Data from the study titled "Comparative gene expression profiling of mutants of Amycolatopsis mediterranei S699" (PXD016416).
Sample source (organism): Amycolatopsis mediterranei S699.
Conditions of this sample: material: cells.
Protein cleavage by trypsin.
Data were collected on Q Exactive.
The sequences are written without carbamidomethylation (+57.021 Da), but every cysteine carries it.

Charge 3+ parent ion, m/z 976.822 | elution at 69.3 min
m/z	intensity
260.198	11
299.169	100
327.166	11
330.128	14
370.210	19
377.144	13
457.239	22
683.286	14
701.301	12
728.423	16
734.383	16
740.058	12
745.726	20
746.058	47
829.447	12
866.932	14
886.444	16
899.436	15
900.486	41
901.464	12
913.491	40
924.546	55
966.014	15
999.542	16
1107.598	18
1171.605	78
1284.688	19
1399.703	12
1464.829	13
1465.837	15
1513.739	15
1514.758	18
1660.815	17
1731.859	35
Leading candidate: AVQASGQDIEVVAFNDLGDVATM(+15.99)AHLLK (prob. 90%)
Elemental formula: C127H206N34O43S
Theoretical neutral mass: 2927.4699 Da
Backbone bonds with an ion: 14 of 27
Source protein: Glyceraldehyde-3-phosphate dehydrogenase (RAM_14220, A0A9R0NVE4)
Protein's organism: Amycolatopsis mediterranei
Neutral mass: 2927.444 Da
Assignments:
  260.198 y2
  728.423 y6
  829.447 y7
  900.486 y8
  999.542 y9
  1171.605 y11
  1284.688 y12
  1399.703 y13
  1513.739 y14
  1660.815 y15
  1731.859 y16
  299.169 b3
  370.210 b4
  457.239 b5
  377.144 FND internal